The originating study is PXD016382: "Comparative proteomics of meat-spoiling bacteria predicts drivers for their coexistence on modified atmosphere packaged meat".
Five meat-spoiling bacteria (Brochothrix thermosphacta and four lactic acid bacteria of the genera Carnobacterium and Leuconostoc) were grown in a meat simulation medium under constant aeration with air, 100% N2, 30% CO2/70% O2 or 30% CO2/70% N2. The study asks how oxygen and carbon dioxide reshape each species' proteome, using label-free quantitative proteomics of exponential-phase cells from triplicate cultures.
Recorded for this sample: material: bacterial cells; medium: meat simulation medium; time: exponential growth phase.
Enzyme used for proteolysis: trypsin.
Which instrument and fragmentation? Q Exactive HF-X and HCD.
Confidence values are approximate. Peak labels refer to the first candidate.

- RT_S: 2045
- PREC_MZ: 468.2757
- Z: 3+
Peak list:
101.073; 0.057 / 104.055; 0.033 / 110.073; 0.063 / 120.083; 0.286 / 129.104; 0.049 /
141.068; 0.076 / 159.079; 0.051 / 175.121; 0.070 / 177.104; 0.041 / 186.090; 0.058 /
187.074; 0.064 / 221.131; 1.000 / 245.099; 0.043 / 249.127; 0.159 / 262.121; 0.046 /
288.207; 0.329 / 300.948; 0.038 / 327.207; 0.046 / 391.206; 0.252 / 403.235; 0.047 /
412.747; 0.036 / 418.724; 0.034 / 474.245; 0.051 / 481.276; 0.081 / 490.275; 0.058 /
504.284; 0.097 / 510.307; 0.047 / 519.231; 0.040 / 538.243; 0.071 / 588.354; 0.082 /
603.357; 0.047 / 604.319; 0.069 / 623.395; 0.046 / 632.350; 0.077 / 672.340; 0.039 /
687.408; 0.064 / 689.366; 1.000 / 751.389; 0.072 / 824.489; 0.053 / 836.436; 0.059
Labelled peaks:
  110.073 H immonium
  175.121 y1
  412.747 y7²⁺
  481.276 y8²⁺
  588.354 y5
  824.489 y7
Candidates, best first:
1) NTLIHHVSVINR [90%]
Monoisotopic mass: 1401.7841 Da; Precursor error: +15.1 ppm; Share of listed intensity explained: 8%; Bonds covered: 4 of 11; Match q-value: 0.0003; Protein: VOC family protein (RAK27_09740, A0AAW9JZM9); Residues: 3-14; Neutral mass: 1401.805 Da
Likely also present: TFGQTDIR (2+, m/z 469.25): b2 249.127, y2 288.207, y3 403.235, y4 504.284, y6 689.366, y7 836.436